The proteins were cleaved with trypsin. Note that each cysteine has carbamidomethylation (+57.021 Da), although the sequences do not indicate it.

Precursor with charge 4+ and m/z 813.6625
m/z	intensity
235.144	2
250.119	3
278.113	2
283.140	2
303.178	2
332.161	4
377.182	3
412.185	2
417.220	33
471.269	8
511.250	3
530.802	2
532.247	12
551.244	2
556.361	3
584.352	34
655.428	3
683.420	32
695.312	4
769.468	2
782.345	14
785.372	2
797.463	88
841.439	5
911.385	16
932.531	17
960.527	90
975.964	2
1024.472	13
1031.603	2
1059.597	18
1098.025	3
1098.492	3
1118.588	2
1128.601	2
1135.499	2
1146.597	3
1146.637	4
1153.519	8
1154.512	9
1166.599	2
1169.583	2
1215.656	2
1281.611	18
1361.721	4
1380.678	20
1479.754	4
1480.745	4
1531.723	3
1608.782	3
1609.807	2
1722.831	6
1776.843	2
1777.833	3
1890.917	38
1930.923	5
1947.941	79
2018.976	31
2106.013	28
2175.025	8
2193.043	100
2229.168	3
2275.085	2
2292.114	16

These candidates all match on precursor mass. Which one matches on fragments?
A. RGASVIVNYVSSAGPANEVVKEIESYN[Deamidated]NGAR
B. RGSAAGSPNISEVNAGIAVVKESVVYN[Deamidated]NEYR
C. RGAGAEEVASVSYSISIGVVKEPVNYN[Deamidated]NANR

A fits best.

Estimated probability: 85%
Other possibilities: RGASVIVNYVSSAGPANEVVKEIESYNN[Deamidated]GAR (prob. 10%)
Labelled peaks (top candidate):
250.119: internal NY-CO
278.113: internal NY
283.140: internal PAN
303.178: y3
377.182: internal VNY
412.185: internal PANE
417.220: y4
471.269: b5
511.250: internal PANEV
532.247: y5
556.361: a6
584.352: b6
655.428: a7
683.420: b7
695.312: y6
769.468: a8
782.345: y7
797.463: b8
911.385: y8
932.531: a9
960.527: b9
1024.472: y9
1031.603: a10
1059.597: b10
1135.499: y10-H2O
1146.637: b11
1153.519: y10
1154.512: y10 isotope
1215.656: b12-H2O
1281.611: y11
1361.721: b14
1380.678: y12
1479.754: y13
1480.745: y13 isotope
1608.782: y14
1722.831: y15
1776.843: y16-NH3
1777.833: y16-NH3 isotope
1890.917: y17
1930.923: y18-NH3
1947.941: y18
2018.976: y19
2106.013: y20
2175.025: y21-H2O
2193.043: y21
2275.085: y22-NH3
2292.114: y22